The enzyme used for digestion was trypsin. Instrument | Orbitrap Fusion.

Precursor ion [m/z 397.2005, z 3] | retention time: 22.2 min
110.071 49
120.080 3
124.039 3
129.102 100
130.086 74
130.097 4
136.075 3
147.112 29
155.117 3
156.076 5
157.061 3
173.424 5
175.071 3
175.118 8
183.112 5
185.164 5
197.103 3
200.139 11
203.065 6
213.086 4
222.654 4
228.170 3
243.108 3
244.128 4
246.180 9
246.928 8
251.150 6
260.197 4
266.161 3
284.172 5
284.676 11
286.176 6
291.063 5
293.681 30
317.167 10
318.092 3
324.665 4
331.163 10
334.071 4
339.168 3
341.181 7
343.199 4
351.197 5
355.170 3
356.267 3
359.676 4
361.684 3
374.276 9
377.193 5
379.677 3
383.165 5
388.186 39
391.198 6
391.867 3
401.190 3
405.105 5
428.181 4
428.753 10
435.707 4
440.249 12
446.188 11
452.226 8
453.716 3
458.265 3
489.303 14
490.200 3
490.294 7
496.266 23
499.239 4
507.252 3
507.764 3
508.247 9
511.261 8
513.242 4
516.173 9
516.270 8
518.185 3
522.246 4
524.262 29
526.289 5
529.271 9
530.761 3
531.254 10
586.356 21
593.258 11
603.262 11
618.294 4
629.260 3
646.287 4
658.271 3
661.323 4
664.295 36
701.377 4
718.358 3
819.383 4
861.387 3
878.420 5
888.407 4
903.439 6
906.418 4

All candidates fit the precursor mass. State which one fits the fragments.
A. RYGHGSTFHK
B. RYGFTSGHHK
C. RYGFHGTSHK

Pick C, RYGFHGTSHK. Matched b and y fragment ions: 7 for A, 8 for B and 13 for C.

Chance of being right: 99%
Explained peaks:
* 110.071 = imm(H)
* 120.080 = imm(F)
* 129.102 = y1-H2O
* 130.086 = y1-NH3
* 136.075 = imm(Y)
* 147.112 = y1
* 266.161 = y2-H2O
* 284.172 = y2
* 324.665 = y6-H2O^2+
* 331.163 = b5^2+
* 359.676 = b6^2+
* 377.193 = b3
* 383.165 = int HGTS
* 391.198 = p-H2O^3+
* 401.190 = b7-H2O^2+
* 435.707 = y8^2+
* 453.716 = b8^2+
* 496.266 = a4
* 508.247 = y9-H2O^2+
* 511.261 = y5-H2O
* 513.242 = b9-H2O^2+
* 522.246 = b9^2+
* 524.262 = b4
* 529.271 = y5
* 661.323 = b5
* 819.383 = b7
* 878.420 = a8
* 888.407 = b8-H2O
* 906.418 = b8